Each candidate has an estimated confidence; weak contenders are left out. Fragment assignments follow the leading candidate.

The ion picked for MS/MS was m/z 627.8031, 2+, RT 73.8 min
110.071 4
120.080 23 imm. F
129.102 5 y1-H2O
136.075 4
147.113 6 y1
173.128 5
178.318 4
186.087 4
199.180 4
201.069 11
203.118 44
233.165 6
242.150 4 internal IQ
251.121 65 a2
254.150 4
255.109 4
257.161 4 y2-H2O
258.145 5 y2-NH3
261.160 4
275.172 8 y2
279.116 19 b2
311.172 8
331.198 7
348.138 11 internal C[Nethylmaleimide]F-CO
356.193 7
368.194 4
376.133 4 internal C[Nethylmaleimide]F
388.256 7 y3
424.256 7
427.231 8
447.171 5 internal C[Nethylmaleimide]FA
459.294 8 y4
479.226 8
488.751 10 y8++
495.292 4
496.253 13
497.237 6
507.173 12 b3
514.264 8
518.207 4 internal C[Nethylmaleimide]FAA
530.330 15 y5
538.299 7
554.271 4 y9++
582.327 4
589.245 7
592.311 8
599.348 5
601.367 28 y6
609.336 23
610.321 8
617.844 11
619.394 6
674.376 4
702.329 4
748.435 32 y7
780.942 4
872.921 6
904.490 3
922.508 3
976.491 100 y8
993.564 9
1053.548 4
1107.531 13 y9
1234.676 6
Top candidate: FMC[Nethylmaleimide]FAAAIQK
Confidence in the match: confident, 99%
Chemical formula: C58H87N13O14S2; Precursor mass error: -1.6 ppm; Order taken from the database: none

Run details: Organisms in this study: Yarrowia lipolytica and Rhodotorula toruloides. Recorded for this sample: strain: IFO0880; material: cells; method: label-free data-dependent acquisition, Orbitrap Fusion Lumos. Protein cleavage by trypsin. Fragmentation type: HCD.